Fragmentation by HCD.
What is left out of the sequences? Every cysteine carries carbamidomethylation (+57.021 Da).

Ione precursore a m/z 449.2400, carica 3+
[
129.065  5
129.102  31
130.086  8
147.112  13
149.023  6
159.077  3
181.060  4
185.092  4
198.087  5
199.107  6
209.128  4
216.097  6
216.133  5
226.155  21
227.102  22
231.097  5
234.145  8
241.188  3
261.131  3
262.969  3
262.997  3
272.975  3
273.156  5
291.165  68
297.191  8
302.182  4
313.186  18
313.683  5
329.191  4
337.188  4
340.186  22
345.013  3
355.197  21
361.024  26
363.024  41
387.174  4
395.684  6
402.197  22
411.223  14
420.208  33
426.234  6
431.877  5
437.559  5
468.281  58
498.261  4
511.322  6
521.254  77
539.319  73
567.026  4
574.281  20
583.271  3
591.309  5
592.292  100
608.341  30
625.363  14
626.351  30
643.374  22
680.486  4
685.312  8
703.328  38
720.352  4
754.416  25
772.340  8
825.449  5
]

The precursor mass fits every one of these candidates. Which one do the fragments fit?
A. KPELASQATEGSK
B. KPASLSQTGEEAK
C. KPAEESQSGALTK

Option A: KPELASQATEGSK. Ion types: b and y; matched: 16 for A, 3 for B and 4 for C.

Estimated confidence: highly likely, 90%
Fragment ions: y1 = 147.112; y2 = 234.145; y3 = 291.165; y4 = 420.208; y5 = 521.254; y5++ = 261.131; y6 = 592.292; y7 = 720.352; b2 = 226.155; b3 = 355.197; b4 = 468.281; b5 = 539.319; b6 = 626.351; b6++ = 313.683; b7 = 754.416; b8 = 825.449; y1-H2O = 129.102; y1-NH3 = 130.086; y2-H2O = 216.133; y3-H2O = 273.156; y4-H2O = 402.197; y6-H2O = 574.281; y7-NH3 = 703.328; y8-NH3++ = 395.684; b2-NH3 = 209.128; b3-H2O = 337.188; b6-H2O = 608.341; a5 = 511.322; internal AS = 159.077; internal SQ-H2O = 198.087; internal PE-CO = 199.107; internal SQ = 216.097; internal PE = 227.102; internal TE = 231.097; internal PEL = 340.186; internal PELA = 411.223